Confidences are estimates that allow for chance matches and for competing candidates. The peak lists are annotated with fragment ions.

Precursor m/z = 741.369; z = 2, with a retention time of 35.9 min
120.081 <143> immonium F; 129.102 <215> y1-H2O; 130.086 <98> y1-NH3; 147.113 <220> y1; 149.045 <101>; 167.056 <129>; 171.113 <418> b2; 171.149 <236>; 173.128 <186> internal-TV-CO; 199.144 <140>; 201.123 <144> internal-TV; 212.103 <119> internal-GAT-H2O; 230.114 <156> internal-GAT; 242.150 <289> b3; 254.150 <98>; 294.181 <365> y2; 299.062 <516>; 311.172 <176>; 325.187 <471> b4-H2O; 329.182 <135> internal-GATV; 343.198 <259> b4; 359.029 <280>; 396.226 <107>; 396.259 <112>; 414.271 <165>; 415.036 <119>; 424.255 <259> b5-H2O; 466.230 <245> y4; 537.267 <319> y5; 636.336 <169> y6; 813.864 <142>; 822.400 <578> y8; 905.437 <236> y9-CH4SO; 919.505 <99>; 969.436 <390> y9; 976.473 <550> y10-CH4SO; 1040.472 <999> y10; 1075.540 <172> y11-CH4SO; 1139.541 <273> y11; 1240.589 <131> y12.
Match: LGATVAM(ox)GEVAGDFK (firm)
Theoretical neutral mass: 1480.7232 Da | Intensity explained: 76% | Backbone bonds with an ion: 11 of 14 | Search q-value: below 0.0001 | Neutral mass: 1480.723 Da | Stretches of unproven order: L1-G2, G8-E9, G12-D13

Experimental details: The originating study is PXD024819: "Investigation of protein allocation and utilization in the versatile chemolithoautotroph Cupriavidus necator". Taxonomy: Cupriavidus necator H16. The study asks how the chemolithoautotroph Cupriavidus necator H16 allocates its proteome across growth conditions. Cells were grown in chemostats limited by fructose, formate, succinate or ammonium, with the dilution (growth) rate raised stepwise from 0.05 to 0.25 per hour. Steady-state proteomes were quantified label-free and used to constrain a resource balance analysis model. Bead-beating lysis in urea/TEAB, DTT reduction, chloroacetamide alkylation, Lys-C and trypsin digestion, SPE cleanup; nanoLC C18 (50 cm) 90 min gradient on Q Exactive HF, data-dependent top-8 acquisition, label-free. The sample: strain: H16 (DSM 428); genome: GCA_000009285.2; material: whole cells; setting: chemostat steady state; medium: minimal medium, ammonium limitation (fructose carbon source); dilution rate: 0.20 per hour. Protein digestion was performed with trypsin. Instrument: Q Exactive HF, HCD.